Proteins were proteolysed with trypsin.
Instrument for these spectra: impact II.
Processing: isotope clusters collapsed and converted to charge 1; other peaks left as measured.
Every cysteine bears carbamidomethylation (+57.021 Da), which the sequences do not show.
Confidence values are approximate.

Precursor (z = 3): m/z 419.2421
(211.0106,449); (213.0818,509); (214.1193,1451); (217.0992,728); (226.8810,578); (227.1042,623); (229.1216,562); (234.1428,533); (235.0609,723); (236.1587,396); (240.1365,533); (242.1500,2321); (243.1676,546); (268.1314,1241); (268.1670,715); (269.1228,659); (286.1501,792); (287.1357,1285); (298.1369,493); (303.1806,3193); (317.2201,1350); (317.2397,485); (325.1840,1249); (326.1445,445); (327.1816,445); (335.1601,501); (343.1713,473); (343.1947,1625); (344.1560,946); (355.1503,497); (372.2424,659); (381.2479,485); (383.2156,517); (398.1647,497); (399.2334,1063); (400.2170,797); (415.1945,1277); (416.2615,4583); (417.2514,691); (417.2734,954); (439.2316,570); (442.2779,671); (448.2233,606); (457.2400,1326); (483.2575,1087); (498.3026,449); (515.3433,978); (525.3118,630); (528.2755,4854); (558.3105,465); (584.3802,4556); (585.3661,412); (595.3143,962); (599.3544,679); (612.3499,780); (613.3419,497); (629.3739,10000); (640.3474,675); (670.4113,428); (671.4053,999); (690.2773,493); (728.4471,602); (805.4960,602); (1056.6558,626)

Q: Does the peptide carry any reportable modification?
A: Negative.

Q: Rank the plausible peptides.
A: IQTNAVNVLQR
Match probability: 0.99

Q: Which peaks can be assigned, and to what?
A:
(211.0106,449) ?; (213.0818,509) ?; (214.1193,1451) int. VN; (217.0992,728) ?; (226.8810,578) ?; (227.1042,623) ?; (229.1216,562) ?; (234.1428,533) ?; (235.0609,723) ?; (236.1587,396) ?; (240.1365,533) ?; (242.1500,2321) b2+; (243.1676,546) ?; (268.1314,1241) ?; (268.1670,715) ?; (269.1228,659) int. TNA-H2O; (286.1501,792) y2-NH3+; (287.1357,1285) int. TNA; (298.1369,493) ?; (303.1806,3193) y2+; (317.2201,1350) ?; (317.2397,485) ?; (325.1840,1249) b3-H2O+; (326.1445,445) int. QTN-H2O; (327.1816,445) ?; (335.1601,501) ?; (343.1713,473) ?; (343.1947,1625) b3+; (344.1560,946) int. QTN; (355.1503,497) ?; (372.2424,659) ?; (381.2479,485) ?; (383.2156,517) ?; (398.1647,497) ?; (399.2334,1063) y3-NH3+; (400.2170,797) ?; (415.1945,1277) int. QTNA; (416.2615,4583) y3+; (417.2514,691) ?; (417.2734,954) ?; (439.2316,570) b4-H2O+; (442.2779,671) ?; (448.2233,606) ?; (457.2400,1326) b4+; (483.2575,1087) ?; (498.3026,449) y4-NH3+; (515.3433,978) ?; (525.3118,630) ?; (528.2755,4854) b5+; (558.3105,465) ?; (584.3802,4556) ?; (585.3661,412) ?; (595.3143,962) ?; (599.3544,679) ?; (612.3499,780) y5-NH3+; (613.3419,497) ?; (629.3739,10000) y5+; (640.3474,675) ?; (670.4113,428) ?; (671.4053,999) ?; (690.2773,493) ?; (728.4471,602) y6+; (805.4960,602) ?; (1056.6558,626) ?

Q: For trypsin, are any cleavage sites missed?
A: Missed sites: 0.

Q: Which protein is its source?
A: Small ribosomal subunit protein mS23 (RSM25, P40496), residues 3 to 13.

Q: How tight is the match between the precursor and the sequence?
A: We calculate m/z 419.2421, so the error is 0.0 ppm.

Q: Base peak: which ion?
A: The identity of the m/z 629.3739 peak is y5+: the last 5 residues (NVLQR), charge 1+.